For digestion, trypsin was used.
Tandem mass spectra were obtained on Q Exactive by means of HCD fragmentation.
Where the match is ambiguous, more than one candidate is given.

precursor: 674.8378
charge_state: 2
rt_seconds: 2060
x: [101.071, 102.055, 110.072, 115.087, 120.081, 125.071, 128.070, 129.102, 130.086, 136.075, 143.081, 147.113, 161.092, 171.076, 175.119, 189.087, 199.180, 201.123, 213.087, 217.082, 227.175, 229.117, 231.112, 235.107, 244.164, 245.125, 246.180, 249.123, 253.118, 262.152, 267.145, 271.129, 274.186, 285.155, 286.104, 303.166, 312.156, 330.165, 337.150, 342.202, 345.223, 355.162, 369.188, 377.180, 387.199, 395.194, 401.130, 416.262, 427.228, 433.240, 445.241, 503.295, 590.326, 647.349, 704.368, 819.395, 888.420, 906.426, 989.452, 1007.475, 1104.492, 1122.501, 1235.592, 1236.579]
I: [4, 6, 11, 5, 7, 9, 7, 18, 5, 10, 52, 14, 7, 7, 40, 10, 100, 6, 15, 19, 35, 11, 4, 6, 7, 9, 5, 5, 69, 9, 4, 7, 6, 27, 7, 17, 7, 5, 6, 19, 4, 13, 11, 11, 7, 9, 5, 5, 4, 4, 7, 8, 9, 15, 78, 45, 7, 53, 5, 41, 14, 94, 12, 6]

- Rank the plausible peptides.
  {"ILDTSDGGSSAAVR": 0.99}

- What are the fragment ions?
  115.087 → int(AA-CO)
143.081 → int(AA)
161.092 → int(TS-CO)
171.076 → int(TS-H2O)
175.119 → y1
189.087 → int(TS)
199.180 → a2
201.123 → int(LD-CO)
217.082 → int(DT)
227.175 → b2
229.117 → int(LD)
274.186 → y2
312.156 → int(LDT-H2O)
330.165 → int(LDT)
342.202 → b3
345.223 → y3
416.262 → y4
503.295 → y5
590.326 → y6
647.349 → y7
704.368 → y8
819.395 → y9
888.420 → y10-H2O
906.426 → y10
1007.475 → y11
1104.492 → y12-H2O
1122.501 → y12
1235.592 → y13

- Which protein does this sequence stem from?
  RRM domain-containing protein (Dmel\CG3335, Q9VT19), residues 503 to 516; it is shared, with other genes numbering 1.

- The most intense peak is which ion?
  For m/z 199.180, the assignment is a2: the first 2 residues (IL), charge 1+, minus CO.

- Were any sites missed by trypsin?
  Missed cleavages: none.